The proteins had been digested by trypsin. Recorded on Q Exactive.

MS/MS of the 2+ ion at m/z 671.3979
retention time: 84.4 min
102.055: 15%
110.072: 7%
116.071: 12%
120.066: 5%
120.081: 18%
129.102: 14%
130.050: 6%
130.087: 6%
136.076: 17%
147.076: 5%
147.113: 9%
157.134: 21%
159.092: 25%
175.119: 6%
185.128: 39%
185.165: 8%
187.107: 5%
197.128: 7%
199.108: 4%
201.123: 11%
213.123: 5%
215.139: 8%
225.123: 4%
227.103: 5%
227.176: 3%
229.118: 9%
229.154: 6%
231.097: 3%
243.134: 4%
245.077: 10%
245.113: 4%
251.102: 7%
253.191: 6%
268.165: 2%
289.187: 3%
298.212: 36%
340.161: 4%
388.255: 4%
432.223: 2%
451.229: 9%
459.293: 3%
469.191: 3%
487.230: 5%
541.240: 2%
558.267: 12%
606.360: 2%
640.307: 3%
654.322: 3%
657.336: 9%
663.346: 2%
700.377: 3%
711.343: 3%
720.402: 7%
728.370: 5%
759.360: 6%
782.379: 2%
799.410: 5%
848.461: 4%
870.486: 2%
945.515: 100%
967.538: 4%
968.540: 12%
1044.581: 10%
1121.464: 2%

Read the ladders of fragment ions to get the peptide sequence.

Taking the precursor at m/z 671.3979 with its charge of 2+, we get a neutral mass of 1340.781 Da.

y ladder as read from the C-terminus, with water plus a proton (19.018) as the base:
y1 147.113: +128.095 = K
y3 289.187: +142.074 = possibly A + A
y4 388.255: +99.068 = V
y5 459.293: +71.038 = A
y6 606.360: +147.067 = F
y7 720.402: +114.042 = N
y8 848.461: +128.059 = Q
y9 945.515: +97.054 = P
y10 1044.581: +99.066 = V
From: last y ion; to: whole peptide (MH+); difference: 297.21 = residues not identified by this step

The b series is read from the N-terminus and starts from a proton (1.007):
b2 185.128: +184.121 = a gap that may be A + L/I (this step gives no order)
b3 298.212: +113.084 = L/I

From these steps alone: [184.121]LVPQNFAV[142.074]K. Leu and Ile weigh the same, so both are written L.

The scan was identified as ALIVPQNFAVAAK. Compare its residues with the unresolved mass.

AL accounts for the 184.121 gap (calc. 184.121).
AA accounts for the 142.074 gap (calc. 142.074).
Whole peptide: calculated 1340.782 Da, measured 1340.781.

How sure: firm
Labelled peaks:
m/z 120.08: imm F
m/z 129.10: y1-H2O
m/z 130.09: y1-NH3
m/z 147.11: y1
m/z 157.13: a2
m/z 185.13: b2
m/z 197.13: VP internal
m/z 201.12: y2-NH3
m/z 227.18: LI internal
m/z 289.19: y3
m/z 298.21: b3
m/z 340.16: PQN internal
m/z 388.26: y4
m/z 432.22: NFAV internal
m/z 459.29: y5
m/z 487.23: PQNF internal
m/z 558.27: PQNFA internal
m/z 606.36: y6
m/z 657.34: PQNFAV internal
m/z 720.40: y7
m/z 848.46: y8
m/z 945.52: y9
m/z 1044.58: y10